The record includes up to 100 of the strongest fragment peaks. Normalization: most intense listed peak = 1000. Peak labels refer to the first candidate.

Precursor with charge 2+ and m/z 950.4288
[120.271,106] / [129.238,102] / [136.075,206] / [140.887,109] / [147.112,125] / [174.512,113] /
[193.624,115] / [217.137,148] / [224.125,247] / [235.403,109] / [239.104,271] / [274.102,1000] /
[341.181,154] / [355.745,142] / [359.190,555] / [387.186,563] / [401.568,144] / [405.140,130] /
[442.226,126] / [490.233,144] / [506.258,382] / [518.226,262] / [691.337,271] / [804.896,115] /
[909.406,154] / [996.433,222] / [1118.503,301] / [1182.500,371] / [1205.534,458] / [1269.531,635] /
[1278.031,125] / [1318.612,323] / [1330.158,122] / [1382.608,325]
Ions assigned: 147.112 -> y1+ | 274.102 -> b3+ | 341.181 -> y3-H2O+ | 359.190 -> y3+ | 387.186 -> b4+ | 490.233 -> a5+ | 506.258 -> y4+ | 518.226 -> b5+ | 691.337 -> y6+ | 909.406 -> y8+ | 996.433 -> y9+ | 1118.503 -> y11-CH4SO+ | 1182.500 -> y11+ | 1205.534 -> y12-CH4SO+ | 1269.531 -> y12+ | 1318.612 -> y13-CH4SO+ | 1382.608 -> y13+
Possible identities:
1) SDALMLSGESAM[Oxidation]GQFPDK | 99%
Modifications: oxidation on M12; Mass error: +2.1 ppm; Matched intensity: 72%

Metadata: Sample details: organism: Arabidopsis thaliana; strain: Col-0; material: purified chloroplasts from rosette leaves; time: about 9 weeks after sowing; medium: potting mix, short day (10 h light); extract: PreOmics iST lysis, S-trap tryptic digest. The peptides come from proteins digested with trypsin. Fragmentation was carried out by HCD, with Q Exactive HF as the instrument.